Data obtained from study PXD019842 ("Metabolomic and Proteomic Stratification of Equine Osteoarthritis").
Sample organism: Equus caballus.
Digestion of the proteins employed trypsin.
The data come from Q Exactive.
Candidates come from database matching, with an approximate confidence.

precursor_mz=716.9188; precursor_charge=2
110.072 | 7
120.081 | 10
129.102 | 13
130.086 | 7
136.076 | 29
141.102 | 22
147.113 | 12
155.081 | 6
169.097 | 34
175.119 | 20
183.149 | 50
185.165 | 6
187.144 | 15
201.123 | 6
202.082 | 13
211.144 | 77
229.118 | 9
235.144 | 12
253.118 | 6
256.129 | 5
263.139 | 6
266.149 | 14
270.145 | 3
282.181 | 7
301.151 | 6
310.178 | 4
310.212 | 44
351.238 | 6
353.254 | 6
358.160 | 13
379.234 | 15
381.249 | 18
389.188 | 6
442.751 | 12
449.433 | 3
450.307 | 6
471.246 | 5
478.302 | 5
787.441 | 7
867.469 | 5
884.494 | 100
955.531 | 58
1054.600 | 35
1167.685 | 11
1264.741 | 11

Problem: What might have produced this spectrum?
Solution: {"PAPLVAPGNQVTLR": "very high"}

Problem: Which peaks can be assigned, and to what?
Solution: 884.494 (y8+) | 211.144 (int(PL)) | 955.531 (y9+) | 183.149 (int(PL-CO)) | 310.212 (int(PLV)) | 1054.600 (y10+) | 169.097 (b2+) | 141.102 (a2+) | 175.119 (y1+) | 381.249 (int(APLV)) | 379.234 (b4+) | 266.149 (b3+) | 442.751 (y8++) | 1167.685 (y11+) | 1264.741 (y12+) | 787.441 (y7+) | 282.181 (int(APL)) | 351.238 (a4+) | 201.123 (int(VT)) | 155.081 (int(PG)) | 450.307 (a5+) | 867.469 (y8-NH3+) | 478.302 (b5+)